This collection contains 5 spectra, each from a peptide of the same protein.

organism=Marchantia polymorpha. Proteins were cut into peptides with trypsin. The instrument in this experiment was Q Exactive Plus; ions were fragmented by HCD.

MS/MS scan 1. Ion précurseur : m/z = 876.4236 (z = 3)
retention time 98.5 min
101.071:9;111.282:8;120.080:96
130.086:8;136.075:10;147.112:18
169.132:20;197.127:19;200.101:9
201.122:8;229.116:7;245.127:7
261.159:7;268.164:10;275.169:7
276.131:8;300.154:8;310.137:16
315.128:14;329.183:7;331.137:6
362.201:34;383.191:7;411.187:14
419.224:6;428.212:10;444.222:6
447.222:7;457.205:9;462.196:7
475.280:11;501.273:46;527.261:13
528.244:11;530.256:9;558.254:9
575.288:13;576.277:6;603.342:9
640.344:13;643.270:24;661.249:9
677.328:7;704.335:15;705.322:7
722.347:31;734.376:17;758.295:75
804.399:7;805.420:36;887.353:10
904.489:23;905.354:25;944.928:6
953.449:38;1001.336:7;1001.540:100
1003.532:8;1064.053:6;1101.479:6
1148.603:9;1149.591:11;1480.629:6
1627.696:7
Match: QADLFFPPDFADDFPVAMQISQK (99%)
Peaks accounted for: 101.071 -> a1; 120.080 -> imm. F; 130.086 -> y1-NH3; 147.112 -> y1; 169.132 -> internal PV-CO; 197.127 -> internal PV; 200.101 -> b2; 201.122 -> internal IS; 229.116 -> internal DL; 245.127 -> internal FP; 261.159 -> internal LF; 268.164 -> internal PVA; 275.169 -> y2; 300.154 -> internal ADL; 310.137 -> internal PPD; 315.128 -> b3; 329.183 -> internal QIS; 362.201 -> y3; 411.187 -> b4-NH3; 428.212 -> b4; 444.222 -> internal AMQI; 447.222 -> internal ADLF; 457.205 -> internal FPPD; 475.280 -> y4; 501.273 -> y9(2+); 527.261 -> internal PVAMQ; 528.244 -> internal PPDFA; 558.254 -> b5-NH3; 603.342 -> y5; 640.344 -> internal PVAMQI; 643.270 -> internal PPDFAD; 704.335 -> b6-H2O; 705.322 -> b6-NH3; 722.347 -> b6; 734.376 -> y6; 805.420 -> y7; 904.489 -> y8; 944.928 -> y17-NH3(2+); 953.449 -> y17(2+); 1001.540 -> y9; 1148.603 -> y10

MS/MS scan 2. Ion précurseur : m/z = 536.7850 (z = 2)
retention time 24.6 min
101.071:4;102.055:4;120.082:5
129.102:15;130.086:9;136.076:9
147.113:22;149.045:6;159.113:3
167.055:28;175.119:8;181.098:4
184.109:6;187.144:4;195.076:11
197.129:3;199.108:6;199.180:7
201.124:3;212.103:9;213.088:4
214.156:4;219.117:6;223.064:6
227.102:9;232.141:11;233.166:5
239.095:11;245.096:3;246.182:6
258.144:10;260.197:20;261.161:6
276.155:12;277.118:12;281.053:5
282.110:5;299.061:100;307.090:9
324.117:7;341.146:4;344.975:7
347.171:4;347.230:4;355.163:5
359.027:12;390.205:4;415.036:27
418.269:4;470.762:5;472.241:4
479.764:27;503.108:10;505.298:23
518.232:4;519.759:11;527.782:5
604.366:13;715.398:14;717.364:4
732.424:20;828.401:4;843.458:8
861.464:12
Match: NPEQVSATVK (99%)
Peaks accounted for: 101.071 -> imm. Q; 102.055 -> imm. E; 129.102 -> y1-H2O; 130.086 -> y1-NH3; 147.113 -> y1; 184.109 -> a2; 195.076 -> b2-NH3; 212.103 -> b2; 246.182 -> y2; 258.144 -> internal VSA; 324.117 -> b3-NH3; 341.146 -> b3; 347.230 -> y3; 355.163 -> internal PEQ; 418.269 -> y4; 470.762 -> y9-H2O(2+); 479.764 -> y9(2+); 505.298 -> y5; 527.782 -> precursor-H2O(2+); 604.366 -> y6; 715.398 -> y7-NH3; 732.424 -> y7; 843.458 -> y8-H2O; 861.464 -> y8

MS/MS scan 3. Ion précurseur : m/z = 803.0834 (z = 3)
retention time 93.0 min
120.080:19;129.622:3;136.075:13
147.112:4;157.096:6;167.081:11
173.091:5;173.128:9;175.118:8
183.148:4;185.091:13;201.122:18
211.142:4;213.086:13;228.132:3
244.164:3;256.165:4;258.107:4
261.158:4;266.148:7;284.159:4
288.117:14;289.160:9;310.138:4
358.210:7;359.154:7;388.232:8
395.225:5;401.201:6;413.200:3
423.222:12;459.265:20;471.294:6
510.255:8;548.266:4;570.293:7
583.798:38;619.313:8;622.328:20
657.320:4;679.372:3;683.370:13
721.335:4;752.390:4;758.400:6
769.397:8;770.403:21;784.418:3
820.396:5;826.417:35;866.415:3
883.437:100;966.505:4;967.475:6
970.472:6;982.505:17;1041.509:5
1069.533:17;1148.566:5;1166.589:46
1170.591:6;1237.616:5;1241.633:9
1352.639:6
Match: ISPDPIFLTADAPSVGGFYAVNR (99%)
Peaks accounted for: 120.080 -> imm. F; 136.075 -> imm. Y; 157.096 -> internal VG; 167.081 -> internal SP-H2O; 173.091 -> internal TA; 173.128 -> a2; 175.118 -> y1; 183.148 -> internal PI-CO; 185.091 -> internal SP; 201.122 -> b2; 211.142 -> internal PI; 213.086 -> internal PD; 258.107 -> internal ADA; 261.158 -> internal IF; 266.148 -> internal PSV-H2O; 284.159 -> internal PSV; 288.117 -> internal TAD; 289.160 -> y2; 310.138 -> internal PDP; 358.210 -> internal PIF; 359.154 -> internal TADA; 388.232 -> y3; 401.201 -> internal LTAD; 413.200 -> b4; 423.222 -> internal PDPI; 459.265 -> y4; 471.294 -> internal PIFL; 510.255 -> b5; 570.293 -> internal PDPIF; 583.798 -> y11(2+); 619.313 -> y12(2+); 622.328 -> y5; 683.370 -> internal PDPIFL; 752.390 -> b7-H2O; 769.397 -> y6; 770.403 -> b7; 826.417 -> y7; 866.415 -> y8-NH3; 883.437 -> y8; 982.505 -> y9; 1069.533 -> y10; 1166.589 -> y11; 1170.591 -> b11; 1237.616 -> y12; 1241.633 -> b12

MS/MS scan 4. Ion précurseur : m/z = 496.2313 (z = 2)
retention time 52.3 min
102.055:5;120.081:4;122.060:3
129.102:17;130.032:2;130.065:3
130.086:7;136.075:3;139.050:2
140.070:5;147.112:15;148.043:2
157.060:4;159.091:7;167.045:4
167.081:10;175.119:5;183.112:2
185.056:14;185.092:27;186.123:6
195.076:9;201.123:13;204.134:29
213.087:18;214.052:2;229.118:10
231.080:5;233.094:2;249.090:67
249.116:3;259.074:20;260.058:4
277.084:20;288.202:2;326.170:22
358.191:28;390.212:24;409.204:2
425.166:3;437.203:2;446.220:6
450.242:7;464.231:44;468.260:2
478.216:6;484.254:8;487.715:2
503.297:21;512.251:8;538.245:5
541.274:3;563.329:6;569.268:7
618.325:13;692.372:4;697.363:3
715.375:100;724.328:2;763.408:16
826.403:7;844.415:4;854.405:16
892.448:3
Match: M(+15.99)EPDLWGK (99%)
Peaks accounted for: 102.055 -> imm. E; 129.102 -> y1-H2O; 130.086 -> y1-NH3; 147.112 -> y1; 159.091 -> imm. W; 186.123 -> y2-H2O; 201.123 -> internal DL-CO; 204.134 -> y2; 213.087 -> b2-CH4SO; 229.118 -> internal DL; 249.090 -> a2; 259.074 -> b2-H2O; 277.084 -> b2; 326.170 -> internal PDL; 358.191 -> y6(2+); 390.212 -> y3; 425.166 -> b4-CH4SO; 464.231 -> precursor-CH4SO(2+); 487.715 -> precursor-NH3(2+); 503.297 -> y4; 512.251 -> internal PDLW; 569.268 -> internal PDLWG; 618.325 -> y5; 697.363 -> y6-H2O; 715.375 -> y6; 724.328 -> b6-CH4SO; 826.403 -> y7-H2O; 844.415 -> y7

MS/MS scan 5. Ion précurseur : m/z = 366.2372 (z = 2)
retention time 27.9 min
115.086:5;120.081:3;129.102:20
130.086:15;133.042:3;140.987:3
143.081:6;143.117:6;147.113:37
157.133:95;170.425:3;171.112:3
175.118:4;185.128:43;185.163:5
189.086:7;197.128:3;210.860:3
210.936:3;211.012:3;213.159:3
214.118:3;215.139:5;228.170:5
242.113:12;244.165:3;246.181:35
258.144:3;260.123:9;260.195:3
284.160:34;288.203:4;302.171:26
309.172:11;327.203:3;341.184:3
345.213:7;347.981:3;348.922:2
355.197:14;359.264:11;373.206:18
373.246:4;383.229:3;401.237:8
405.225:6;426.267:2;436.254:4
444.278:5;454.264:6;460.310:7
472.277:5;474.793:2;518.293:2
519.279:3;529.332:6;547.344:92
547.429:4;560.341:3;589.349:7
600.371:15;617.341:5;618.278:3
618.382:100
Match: LASTLVK (99%)
Peaks accounted for: 129.102 -> y1-H2O; 130.086 -> y1-NH3; 147.113 -> y1; 157.133 -> a2; 185.128 -> b2; 185.163 -> internal LV-CO; 189.086 -> internal ST; 197.128 -> internal TL-H2O; 213.159 -> internal LV; 215.139 -> internal TL; 228.170 -> y2-H2O; 242.113 -> internal AST-H2O; 244.165 -> a3; 246.181 -> y2; 260.123 -> internal AST; 284.160 -> internal STL-H2O; 302.171 -> internal STL; 345.213 -> a4; 355.197 -> b4-H2O; 359.264 -> y3; 373.206 -> b4; 401.237 -> internal STLV; 460.310 -> y4; 529.332 -> y5-H2O; 547.344 -> y5; 600.371 -> y6-H2O; 618.382 -> y6

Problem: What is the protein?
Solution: Clathrin heavy chain (AXG93_2402s1260, A0A176VTJ1).